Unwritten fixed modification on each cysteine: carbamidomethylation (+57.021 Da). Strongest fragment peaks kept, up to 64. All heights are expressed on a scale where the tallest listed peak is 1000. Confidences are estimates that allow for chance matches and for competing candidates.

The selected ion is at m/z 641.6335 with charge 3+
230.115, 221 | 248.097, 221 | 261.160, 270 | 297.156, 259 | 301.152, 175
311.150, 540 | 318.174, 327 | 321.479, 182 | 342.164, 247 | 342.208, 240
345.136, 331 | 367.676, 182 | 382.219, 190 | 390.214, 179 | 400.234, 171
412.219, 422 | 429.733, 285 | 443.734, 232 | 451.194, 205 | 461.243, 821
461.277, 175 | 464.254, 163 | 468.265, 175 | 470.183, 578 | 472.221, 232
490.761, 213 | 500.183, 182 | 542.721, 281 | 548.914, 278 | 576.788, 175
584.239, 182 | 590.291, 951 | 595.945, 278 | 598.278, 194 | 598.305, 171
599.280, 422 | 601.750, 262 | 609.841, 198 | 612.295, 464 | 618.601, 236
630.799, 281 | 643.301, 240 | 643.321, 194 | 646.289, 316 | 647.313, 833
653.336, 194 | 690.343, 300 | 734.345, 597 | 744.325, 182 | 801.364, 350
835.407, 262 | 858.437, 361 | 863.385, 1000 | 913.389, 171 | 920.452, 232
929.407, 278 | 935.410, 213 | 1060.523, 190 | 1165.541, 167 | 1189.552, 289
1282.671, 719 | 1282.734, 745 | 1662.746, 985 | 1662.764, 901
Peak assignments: 390.214 (y4), 461.243 (y5 +A), 590.291 (y6 +E), 647.313 (y7 +G), 734.345 (y8 +S), 367.676 (y8 2+), 863.385 (y9 +E), 1662.746 (y17), 261.160 (b2 +FI), 858.437 (b8), 1060.523 (b10 +MA), 1189.552 (b11 +E), 230.115 (int(AGT)), 412.219 (int(GPEK))
Leading candidate: FIGPEKGEMAESGEAGTGR
Probability correct: 90%
Monoisotopic mass: 1921.8840 Da; Bond coverage: 8 of 18; From protein: Coenzyme A biosynthesis bifunctional protein CoaBC (coaBC, Q576Q2); Species: Brucella abortus; Order taken from the database: F1-I2, G3-E8, M9-A10, G16-R19

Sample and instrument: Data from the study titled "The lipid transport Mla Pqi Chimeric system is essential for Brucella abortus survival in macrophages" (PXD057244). Sampled organism(s): Brucella abortus. Digestion was done with trypsin. The mass spectrometer used for acquisition was timsTOF Pro.